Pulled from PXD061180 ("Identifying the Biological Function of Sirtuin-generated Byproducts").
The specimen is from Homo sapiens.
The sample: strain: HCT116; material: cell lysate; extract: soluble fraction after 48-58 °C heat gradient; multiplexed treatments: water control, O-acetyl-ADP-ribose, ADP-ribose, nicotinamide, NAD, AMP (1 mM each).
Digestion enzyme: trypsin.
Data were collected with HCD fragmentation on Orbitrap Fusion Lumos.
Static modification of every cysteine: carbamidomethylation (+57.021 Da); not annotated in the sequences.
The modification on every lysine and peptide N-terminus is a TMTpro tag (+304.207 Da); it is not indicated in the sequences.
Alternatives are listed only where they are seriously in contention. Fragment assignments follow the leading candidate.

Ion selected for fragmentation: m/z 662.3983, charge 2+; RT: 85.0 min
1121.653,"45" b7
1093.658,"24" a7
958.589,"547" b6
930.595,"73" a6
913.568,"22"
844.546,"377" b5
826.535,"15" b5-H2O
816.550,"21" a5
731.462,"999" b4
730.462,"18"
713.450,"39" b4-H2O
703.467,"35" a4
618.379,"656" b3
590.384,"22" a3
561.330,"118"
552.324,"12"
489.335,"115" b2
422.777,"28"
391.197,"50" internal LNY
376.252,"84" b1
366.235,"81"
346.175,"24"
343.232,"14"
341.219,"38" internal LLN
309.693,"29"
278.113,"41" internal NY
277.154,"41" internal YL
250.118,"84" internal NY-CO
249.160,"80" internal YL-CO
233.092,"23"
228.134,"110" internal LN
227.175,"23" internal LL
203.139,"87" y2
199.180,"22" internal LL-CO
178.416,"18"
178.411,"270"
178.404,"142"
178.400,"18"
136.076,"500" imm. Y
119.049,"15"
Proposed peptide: ALELLNYLA, very strong
Mods: only the fixed ones; Chemical formula: C56[13C]7H103N11[15N]2O17; Theoretical neutral mass: 1322.7770 Da; Matched intensity: 83%; Bond coverage: 7 of 8; Taxon: Homo sapiens; Order taken from the database: L8-A9